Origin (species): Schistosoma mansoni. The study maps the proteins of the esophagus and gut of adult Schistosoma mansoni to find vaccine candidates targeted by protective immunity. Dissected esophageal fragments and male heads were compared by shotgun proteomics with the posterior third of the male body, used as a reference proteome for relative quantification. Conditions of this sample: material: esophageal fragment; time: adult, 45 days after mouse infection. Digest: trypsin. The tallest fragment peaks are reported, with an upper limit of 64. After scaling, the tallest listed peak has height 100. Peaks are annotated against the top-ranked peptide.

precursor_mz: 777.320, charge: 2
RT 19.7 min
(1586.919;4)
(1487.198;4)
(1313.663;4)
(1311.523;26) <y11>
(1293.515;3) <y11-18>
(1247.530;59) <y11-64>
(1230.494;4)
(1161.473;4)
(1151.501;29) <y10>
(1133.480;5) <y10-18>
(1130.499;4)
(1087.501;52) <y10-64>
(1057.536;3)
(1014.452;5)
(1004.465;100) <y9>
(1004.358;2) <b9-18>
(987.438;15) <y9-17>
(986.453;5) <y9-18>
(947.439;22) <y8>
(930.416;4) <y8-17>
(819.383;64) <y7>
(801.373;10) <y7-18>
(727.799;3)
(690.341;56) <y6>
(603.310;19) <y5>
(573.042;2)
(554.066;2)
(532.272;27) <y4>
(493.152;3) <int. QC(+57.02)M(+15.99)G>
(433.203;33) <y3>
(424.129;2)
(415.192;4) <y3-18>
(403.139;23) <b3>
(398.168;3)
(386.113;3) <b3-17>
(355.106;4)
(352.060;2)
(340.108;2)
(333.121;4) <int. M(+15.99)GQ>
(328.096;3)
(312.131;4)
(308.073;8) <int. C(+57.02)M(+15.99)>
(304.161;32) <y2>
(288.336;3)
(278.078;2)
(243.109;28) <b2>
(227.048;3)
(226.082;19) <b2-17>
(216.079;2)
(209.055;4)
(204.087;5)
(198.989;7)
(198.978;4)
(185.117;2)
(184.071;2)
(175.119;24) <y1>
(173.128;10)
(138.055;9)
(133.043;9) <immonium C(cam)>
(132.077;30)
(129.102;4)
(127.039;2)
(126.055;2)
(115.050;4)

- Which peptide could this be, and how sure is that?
  NQC(+57.02)M(+15.99)GQESAVEER 99%

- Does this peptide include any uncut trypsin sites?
  There are none.

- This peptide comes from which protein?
  Spectrin alpha chain (A0A5K4F8H0), residues 1566 to 1578.

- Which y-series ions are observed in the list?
  y1, y2, y3, y4, y5, y6, y7, y8, y9, y10 and y11.

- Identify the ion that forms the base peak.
  Peak at m/z 1004.465, assigned y9: the last 9 residues (GQESAVEER), charge 1+.